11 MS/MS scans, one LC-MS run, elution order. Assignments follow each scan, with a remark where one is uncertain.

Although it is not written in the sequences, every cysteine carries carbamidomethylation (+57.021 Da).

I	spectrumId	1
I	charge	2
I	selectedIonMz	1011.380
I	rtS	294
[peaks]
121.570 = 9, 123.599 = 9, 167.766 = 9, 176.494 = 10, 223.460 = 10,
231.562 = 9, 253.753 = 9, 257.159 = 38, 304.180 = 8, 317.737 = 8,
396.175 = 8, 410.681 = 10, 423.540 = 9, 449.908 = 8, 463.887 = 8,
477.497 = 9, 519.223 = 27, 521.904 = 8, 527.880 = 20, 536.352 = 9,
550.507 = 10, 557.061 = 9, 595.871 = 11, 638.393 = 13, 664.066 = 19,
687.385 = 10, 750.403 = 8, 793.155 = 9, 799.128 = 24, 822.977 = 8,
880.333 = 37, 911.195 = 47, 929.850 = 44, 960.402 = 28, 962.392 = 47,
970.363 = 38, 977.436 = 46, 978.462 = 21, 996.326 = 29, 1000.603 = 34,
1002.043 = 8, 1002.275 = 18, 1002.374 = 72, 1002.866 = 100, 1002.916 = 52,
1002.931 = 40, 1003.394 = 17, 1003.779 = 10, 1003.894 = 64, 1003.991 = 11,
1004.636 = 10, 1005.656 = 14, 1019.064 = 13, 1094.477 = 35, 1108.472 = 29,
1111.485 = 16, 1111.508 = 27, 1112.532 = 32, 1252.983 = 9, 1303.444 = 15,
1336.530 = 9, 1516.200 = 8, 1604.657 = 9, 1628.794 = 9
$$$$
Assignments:
mz,ion
977.436,y8
1336.530,y11 +DED
257.159,b2 +QK
519.223,b4 +M[Oxidation]D
960.402,y8-NH3
962.392,precursor-H3PO4^2
1002.374,precursor-H2O^2
1002.866,precursor-NH3^2
Ranked matches:
1) QKM[Oxidation]DS[Phospho]DEDEKEGEEEK 0.90
Modified residues: oxidation on M3 and phosphorylation on S5
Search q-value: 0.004
Source protein: Protein IWS1 homolog (IWS1, Q96ST2)
Measured neutral mass: 2020.745 Da

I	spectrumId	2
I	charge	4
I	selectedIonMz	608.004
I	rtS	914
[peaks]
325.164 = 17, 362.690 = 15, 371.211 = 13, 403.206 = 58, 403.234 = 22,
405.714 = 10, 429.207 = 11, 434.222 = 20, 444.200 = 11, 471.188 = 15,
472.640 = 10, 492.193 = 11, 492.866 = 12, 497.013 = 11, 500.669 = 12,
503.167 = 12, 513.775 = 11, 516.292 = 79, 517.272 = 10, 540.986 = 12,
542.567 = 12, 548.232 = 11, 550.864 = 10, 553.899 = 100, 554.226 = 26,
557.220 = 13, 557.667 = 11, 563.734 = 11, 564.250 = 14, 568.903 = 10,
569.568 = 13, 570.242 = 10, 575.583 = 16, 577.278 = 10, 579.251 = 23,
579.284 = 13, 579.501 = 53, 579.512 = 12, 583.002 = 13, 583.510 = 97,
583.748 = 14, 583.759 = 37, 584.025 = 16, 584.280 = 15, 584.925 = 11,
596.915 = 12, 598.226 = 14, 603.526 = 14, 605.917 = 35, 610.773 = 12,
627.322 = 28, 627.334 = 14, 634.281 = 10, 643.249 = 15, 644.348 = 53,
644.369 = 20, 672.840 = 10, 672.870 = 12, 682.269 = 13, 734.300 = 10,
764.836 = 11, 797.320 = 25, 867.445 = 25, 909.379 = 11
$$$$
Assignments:
mz,ion
403.206,y3 +NNR
516.292,y4 +L
644.348,y5 +Q
371.211,y6^2 +P
682.269,b12^2
627.322,y5-NH3
362.690,y6-NH3^2
405.714,y7-H3PO4^2
867.445,y8-H3PO4
434.222,y8-H3PO4^2
583.510,precursor-H3PO4^4
503.167,int EEED
583.759,precursor-H3PO4^4 iso1
Ranked matches:
1) GMKDDKEEEEDGTGS[Phospho]PQLNNR 0.90
Modified residues: phosphorylation on S15
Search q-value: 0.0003
Source protein: Beta-arrestin-1 (ARRB1, P49407)
Measured neutral mass: 2427.987 Da

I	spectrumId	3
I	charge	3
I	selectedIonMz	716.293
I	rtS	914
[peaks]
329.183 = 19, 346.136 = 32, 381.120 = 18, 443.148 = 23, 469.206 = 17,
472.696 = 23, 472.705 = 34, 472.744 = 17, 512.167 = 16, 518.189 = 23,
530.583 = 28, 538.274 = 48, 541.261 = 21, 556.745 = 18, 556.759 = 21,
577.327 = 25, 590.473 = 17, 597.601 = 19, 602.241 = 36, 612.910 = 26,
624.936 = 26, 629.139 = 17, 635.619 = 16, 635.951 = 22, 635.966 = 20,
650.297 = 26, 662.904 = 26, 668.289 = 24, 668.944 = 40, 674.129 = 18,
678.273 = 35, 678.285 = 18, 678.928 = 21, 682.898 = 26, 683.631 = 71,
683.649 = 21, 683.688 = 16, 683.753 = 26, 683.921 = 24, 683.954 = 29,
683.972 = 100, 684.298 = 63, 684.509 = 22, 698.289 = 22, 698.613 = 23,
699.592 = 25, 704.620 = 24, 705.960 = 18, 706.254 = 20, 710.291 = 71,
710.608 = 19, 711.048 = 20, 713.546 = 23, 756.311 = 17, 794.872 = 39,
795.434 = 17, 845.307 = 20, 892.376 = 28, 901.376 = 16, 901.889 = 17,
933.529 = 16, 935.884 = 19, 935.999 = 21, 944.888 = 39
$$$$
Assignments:
mz,ion
538.274,y4
472.705,y8^2
556.745,y10^2 +PA
901.376,y16^2
944.888,y17^2 +S
346.136,b4
518.189,b10^2
602.241,b12^2 +PA
794.872,y15-H3PO4^2
892.376,y16-H2O^2
935.884,y17-H2O^2
443.148,b5-H2O
469.206,b10-H3PO4^2
756.311,b16-H3PO4^2
845.307,b17-NH3^2
683.631,precursor-H3PO4^3
710.291,precursor-H2O^3
710.608,precursor-NH3^3
Ranked matches:
1) GSNSDS[Phospho]PPGRPAPAAS[Phospho]PEHR 0.90
Modified residues: phosphorylation on S6 and phosphorylation on S16
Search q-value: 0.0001
Source protein: Ankyrin repeat domain-containing protein 63 (ANKRD63, C9JTQ0)
Measured neutral mass: 2145.857 Da

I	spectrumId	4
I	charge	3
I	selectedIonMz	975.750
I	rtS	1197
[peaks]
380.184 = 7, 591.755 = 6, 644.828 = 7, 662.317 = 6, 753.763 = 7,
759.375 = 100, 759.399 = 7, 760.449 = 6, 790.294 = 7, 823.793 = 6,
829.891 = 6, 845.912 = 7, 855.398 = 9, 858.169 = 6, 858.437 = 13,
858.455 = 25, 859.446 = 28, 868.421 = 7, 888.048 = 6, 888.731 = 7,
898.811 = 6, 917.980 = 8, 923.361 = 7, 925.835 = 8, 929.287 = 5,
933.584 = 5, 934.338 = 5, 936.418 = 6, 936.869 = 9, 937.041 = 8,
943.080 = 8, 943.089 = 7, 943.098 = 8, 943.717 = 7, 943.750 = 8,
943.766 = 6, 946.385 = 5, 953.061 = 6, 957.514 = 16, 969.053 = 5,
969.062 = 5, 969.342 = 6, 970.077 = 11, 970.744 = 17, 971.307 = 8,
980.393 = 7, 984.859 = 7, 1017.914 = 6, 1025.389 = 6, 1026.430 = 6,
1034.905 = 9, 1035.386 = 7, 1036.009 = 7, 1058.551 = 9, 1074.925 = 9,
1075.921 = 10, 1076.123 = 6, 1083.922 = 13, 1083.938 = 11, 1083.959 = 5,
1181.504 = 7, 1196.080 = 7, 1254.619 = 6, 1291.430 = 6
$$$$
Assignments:
mz,ion
662.317,y6
759.375,y7 +P
380.184,y7^2
858.437,y8 +V
957.514,y9 +V
1058.551,y10 +T
898.811,b17^2
934.338,b18^2 +A
984.859,b19^2 +T
1083.922,b21^2 +VV
753.763,b14-H2O^2
925.835,b18-NH3^2
1025.389,b20-H2O^2
1074.925,b21-H2O^2
943.080,precursor-H3PO4^3
970.077,precursor-NH3^3
Ranked matches:
1) S[Phospho]PS[Phospho]PGPNHTSNSSNASNATVVPQNSSAR 0.15
2) S[Phospho]PSPGPNHTSNSSNAS[Phospho]NATVVPQNSSAR 0.05
3) SPS[Phospho]PGPNHTSNSSNAS[Phospho]NATVVPQNSSAR 0.05
4) another sequence or form 0.75
These differ only in where the modification sits.
Measured neutral mass: 2924.228 Da

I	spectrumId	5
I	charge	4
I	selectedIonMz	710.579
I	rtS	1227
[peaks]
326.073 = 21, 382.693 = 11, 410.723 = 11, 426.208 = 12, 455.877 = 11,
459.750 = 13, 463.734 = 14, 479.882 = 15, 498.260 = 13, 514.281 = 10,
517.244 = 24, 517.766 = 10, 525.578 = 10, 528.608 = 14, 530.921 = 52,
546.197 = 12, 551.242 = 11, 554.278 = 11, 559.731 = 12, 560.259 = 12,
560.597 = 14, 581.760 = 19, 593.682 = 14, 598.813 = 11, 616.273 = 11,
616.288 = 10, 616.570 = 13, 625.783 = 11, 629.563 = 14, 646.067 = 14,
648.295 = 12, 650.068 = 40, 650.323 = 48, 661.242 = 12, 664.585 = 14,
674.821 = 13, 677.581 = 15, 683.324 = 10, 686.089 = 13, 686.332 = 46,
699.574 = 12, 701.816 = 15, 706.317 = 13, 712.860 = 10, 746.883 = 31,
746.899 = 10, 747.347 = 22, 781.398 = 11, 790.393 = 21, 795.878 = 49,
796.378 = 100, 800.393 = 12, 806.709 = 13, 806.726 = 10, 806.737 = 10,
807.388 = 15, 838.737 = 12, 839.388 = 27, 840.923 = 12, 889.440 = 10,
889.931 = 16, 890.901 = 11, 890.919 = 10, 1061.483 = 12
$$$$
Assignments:
mz,ion
683.324,y11^2
455.877,y11^3
747.347,y12^2 +Q
795.878,y13^2 +P
530.921,y13^3
839.388,y14^2 +S
838.737,y22^3
326.073,b3 +SGT[Phospho]
1061.483,b10
581.760,b11^2 +T
517.244,y8-H2O^2
598.813,y10-H3PO4^2
746.883,y13-H3PO4^2
790.393,y14-H3PO4^2
840.923,y15-H3PO4^2
616.273,b12-H2O^2
781.398,b16-H3PO4^2
686.089,precursor-H3PO4^4
706.317,precursor-NH3^4
Ranked matches:
1) SGT[Phospho]PPRQGSITSPQANEQSVT[Phospho]PQRR 0.25
2) SGT[Phospho]PPRQGSITSPQANEQS[Phospho]VTPQRR 0.15
3) S[Phospho]GTPPRQGSITSPQANEQSVT[Phospho]PQRR 0.15
4) SGTPPRQGS[Phospho]ITSPQANEQSVT[Phospho]PQRR 0.15
5) another sequence or form 0.30
These differ only in where the modification sits.
Measured neutral mass: 2838.287 Da

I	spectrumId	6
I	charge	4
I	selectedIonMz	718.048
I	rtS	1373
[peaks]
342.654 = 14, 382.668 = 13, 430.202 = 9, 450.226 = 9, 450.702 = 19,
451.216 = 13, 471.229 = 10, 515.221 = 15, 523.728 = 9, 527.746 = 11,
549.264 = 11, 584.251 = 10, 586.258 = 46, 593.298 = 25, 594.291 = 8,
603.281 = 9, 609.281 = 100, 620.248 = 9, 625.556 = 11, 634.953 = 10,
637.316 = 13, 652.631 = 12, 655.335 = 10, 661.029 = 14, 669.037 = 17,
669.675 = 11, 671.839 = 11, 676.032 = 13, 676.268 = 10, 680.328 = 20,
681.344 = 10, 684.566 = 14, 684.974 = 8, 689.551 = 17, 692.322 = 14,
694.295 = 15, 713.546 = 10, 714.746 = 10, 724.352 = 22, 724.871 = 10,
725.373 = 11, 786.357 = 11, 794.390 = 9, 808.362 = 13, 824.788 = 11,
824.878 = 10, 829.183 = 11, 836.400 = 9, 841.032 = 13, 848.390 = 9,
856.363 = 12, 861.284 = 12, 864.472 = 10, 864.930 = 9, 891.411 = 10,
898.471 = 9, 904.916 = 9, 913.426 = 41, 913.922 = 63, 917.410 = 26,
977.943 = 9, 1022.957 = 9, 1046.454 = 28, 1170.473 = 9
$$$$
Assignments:
mz,ion
898.471,y8
593.298,y11^2 +GTE
680.328,y13^2 +SS
824.878,y16^2 +DSS
808.362,b7
1170.473,b22-H3PO4^2
713.546,precursor-H2O^4
Ranked matches:
1) LHNENAEMDS[Phospho]DSSSSGTETDLHGSLR 0.45
2) LHNENAEMDSDS[Phospho]SSSGTETDLHGSLR 0.05
3) another sequence or form 0.50
These differ only in where the modification sits.
Measured neutral mass: 2868.163 Da

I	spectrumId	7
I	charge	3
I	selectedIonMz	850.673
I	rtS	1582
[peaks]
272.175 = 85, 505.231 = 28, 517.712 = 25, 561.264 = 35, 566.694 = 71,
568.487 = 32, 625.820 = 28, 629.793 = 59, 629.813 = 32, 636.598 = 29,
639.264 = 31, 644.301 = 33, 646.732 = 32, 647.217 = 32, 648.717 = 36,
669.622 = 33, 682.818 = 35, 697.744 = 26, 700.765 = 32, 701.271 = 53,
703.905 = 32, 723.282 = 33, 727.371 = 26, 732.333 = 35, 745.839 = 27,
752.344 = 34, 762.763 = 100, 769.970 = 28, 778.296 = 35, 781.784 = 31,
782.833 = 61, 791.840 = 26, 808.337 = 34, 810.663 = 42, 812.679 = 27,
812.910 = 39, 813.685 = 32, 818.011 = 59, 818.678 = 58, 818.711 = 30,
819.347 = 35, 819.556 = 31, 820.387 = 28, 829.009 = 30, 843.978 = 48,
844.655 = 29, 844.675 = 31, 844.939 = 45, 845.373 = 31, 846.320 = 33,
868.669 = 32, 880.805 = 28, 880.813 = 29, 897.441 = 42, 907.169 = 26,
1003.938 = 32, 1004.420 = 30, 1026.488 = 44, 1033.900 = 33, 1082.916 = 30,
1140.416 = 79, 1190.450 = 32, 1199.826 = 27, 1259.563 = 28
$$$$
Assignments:
mz,ion
272.175,y2 +PR
566.694,y9^2
762.763,y12^2 +MTC
897.441,b9
1026.488,b10 +E
629.793,b12^2 +MT
1082.916,b19^2
517.712,y9-H3PO4^2
778.296,y13-H3PO4^2
505.231,b10-NH3^2
782.833,b14-NH3^2
1033.900,b19-H3PO4^2
818.011,precursor-H3PO4^3
844.655,precursor-H2O^3
Ranked matches:
1) GSQVTHSSLEMTCYDS[Phospho]DDANPR 0.85
2) GSQVTHSSLEMTCY[Phospho]DSDDANPR 0.05
These differ only in where the modification sits.
Modified residues: phosphorylation on S16
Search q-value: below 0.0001
Source protein: Neuron navigator 1 (NAV1, Q8NEY1)
Measured neutral mass: 2548.997 Da

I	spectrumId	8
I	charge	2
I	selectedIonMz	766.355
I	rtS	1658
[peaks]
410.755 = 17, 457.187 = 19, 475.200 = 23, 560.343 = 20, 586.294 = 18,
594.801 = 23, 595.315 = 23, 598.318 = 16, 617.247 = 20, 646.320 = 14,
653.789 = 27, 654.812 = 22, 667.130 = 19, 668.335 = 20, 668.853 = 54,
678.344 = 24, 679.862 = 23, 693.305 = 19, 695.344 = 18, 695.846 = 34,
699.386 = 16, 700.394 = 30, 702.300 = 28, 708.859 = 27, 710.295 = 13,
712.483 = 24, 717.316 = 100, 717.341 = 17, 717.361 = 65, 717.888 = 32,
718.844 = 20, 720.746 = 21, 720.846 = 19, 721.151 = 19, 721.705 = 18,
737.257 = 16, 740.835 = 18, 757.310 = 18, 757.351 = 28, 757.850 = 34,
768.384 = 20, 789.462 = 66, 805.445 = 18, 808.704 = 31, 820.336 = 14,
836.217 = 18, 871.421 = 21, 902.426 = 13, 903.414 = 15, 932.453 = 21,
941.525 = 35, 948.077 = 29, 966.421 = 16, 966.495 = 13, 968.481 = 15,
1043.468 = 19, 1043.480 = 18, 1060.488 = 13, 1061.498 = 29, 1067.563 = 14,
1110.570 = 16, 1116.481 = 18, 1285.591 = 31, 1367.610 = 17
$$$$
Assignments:
mz,ion
789.462,y6
475.200,b4
693.305,b11^2
457.187,b4-H2O
717.361,precursor-H3PO4^2
757.351,precursor-H2O^2
757.850,precursor-NH3^2
Ranked matches:
1) LNCSTS[Phospho]PEIFRK 0.70
2) LNCS[Phospho]TSPEIFRK 0.15
3) another sequence or form 0.15
These differ only in where the modification sits.
Source protein: La-related protein 6 (LARP6, Q9BRS8)
Measured neutral mass: 1530.695 Da

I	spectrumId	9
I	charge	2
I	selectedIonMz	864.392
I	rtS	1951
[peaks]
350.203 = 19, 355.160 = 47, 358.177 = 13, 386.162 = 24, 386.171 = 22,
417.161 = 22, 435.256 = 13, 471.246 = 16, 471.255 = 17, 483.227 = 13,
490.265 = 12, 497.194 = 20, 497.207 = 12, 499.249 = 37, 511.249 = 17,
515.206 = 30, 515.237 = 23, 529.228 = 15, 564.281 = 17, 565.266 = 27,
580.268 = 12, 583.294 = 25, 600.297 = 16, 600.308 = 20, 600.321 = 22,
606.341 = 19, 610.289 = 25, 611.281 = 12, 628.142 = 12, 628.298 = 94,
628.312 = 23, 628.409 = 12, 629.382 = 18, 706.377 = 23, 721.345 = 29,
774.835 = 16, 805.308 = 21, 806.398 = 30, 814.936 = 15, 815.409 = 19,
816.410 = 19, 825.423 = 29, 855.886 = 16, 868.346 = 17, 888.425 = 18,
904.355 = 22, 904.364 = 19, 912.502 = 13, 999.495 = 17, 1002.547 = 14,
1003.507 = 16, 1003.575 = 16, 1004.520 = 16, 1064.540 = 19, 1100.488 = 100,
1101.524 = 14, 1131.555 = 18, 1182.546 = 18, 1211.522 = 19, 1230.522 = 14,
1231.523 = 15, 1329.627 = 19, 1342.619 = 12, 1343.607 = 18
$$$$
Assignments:
mz,ion
904.364,y8
1100.488,y10 +PV
1342.619,y12 +LE
721.345,y13^2 +V
386.171,b5
499.249,b6 +L
628.298,b7 +E
1131.555,y11-H3PO4
1211.522,y11-H2O
610.289,b7-H2O
806.398,b9-H2O
1182.546,b13-H3PO4
471.255,a6
600.297,a7
815.409,precursor-H3PO4^2
855.886,precursor-NH3^2
Ranked matches:
1) GGGDVLEPVSSDS[Phospho]LSTK 0.30
2) GGGDVLEPVSSDSLS[Phospho]TK 0.25
3) GGGDVLEPVSS[Phospho]DSLSTK 0.10
4) GGGDVLEPVS[Phospho]SDSLSTK 0.10
5) another sequence or form 0.25
These differ only in where the modification sits.
Measured neutral mass: 1726.769 Da

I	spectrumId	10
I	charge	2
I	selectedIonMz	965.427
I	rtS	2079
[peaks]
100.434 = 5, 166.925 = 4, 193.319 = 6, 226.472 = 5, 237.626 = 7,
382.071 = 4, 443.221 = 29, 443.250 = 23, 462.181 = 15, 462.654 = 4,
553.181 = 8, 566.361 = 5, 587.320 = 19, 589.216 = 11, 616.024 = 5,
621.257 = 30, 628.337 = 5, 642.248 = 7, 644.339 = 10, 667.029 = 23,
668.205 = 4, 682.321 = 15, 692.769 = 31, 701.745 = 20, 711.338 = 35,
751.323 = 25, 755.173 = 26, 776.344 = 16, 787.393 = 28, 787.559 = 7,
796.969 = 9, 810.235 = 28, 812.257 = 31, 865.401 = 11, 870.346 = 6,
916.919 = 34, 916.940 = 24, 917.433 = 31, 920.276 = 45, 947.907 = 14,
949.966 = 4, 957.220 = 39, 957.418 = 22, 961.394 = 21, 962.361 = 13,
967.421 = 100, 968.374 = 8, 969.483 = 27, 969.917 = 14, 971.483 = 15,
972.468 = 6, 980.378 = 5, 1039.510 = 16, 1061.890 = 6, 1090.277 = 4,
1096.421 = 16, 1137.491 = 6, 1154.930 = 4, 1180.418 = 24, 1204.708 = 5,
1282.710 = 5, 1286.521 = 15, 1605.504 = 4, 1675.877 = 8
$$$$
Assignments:
mz,ion
587.320,y5
644.339,y6 +G
969.483,y9 +PPM
1286.521,b12
776.344,b8-H2O
Ranked matches:
1) SNSGLATYS[Phospho]PPMGPVSER 0.35
2) S[Phospho]NSGLATYSPPMGPVSER 0.15
3) SNSGLAT[Phospho]YSPPMGPVSER 0.05
4) another sequence or form 0.45
These differ only in where the modification sits.
Measured neutral mass: 1928.839 Da

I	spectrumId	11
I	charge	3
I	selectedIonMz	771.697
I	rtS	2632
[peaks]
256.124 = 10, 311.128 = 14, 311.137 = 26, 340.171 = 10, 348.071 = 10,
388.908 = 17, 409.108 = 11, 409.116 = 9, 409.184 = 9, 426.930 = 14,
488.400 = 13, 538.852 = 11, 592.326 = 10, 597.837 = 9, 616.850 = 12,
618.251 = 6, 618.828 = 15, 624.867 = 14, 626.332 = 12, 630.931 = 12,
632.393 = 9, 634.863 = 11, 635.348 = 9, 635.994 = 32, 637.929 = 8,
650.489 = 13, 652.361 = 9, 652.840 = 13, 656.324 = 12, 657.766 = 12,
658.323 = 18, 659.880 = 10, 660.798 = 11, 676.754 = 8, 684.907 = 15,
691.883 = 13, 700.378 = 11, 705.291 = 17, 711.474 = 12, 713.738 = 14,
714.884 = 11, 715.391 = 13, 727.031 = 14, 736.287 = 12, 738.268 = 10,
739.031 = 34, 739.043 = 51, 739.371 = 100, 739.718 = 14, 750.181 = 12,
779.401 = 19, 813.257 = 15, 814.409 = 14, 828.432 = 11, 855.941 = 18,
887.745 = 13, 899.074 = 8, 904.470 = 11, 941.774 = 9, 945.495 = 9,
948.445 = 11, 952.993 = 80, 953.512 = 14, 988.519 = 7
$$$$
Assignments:
mz,ion
855.941,y15^2
904.470,y16^2 +P
952.993,y17^2 +P
409.116,b4
311.137,b4-H3PO4
739.043,precursor-H3PO4^3
739.371,precursor-H3PO4^3 iso1
Ranked matches:
1) S[Phospho]PGSPPGPELPIETALDDRER 0.45
2) SPGS[Phospho]PPGPELPIETALDDRER 0.15
3) another sequence or form 0.40
These differ only in where the modification sits.
Measured neutral mass: 2312.069 Da

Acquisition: The sample comes from Homo sapiens. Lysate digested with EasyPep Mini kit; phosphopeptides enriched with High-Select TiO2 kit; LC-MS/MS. Sample details: strain: HEK293T; material: cell lysate; extract: TiO2 phosphopeptide enrichment; genotype: GFP only (control). Proteins were digested with trypsin.